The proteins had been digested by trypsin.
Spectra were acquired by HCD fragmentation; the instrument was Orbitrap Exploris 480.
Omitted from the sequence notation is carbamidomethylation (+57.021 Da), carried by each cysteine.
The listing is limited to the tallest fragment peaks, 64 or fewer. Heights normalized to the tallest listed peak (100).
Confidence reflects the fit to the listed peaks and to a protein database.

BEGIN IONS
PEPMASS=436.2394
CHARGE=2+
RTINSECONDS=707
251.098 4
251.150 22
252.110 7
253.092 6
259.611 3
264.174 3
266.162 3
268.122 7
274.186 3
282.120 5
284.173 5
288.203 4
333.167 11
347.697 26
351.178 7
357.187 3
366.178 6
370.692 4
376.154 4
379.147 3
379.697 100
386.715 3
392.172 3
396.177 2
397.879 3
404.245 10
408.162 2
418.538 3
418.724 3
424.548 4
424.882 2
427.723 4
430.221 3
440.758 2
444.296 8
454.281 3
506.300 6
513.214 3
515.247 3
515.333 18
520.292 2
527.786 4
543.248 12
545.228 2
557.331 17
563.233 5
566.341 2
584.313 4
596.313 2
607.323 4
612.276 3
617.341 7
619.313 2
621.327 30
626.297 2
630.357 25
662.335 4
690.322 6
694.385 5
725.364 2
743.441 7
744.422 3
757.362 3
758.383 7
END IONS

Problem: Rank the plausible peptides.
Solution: IHDLM[+15.9949]VK - very strong, 98%

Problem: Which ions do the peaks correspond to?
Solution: 251.15 -> b2, 347.70 -> y6-64^2, 366.18 -> b3, 370.69 -> y6-18^2, 376.15 -> int. DLM[+15.9949], 379.70 -> y6^2, 427.72 -> p-17^2, 506.30 -> y4, 513.21 -> int. HDLM[+15.9949], 557.33 -> y5-64, 621.33 -> y5, 626.30 -> b5, 694.39 -> y6-64, 725.36 -> b6, 758.38 -> y6

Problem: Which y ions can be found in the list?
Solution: y4, y5 and y6.

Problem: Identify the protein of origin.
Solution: 2-oxoisovalerate dehydrogenase subunit alpha (MXAN_4564, Q1D3P1), residues 25 to 31.

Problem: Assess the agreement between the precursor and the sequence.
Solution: The calculated m/z comes out at 436.2389, for an error of +1.1 ppm.

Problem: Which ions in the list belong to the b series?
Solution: b2, b3, b5 and b6.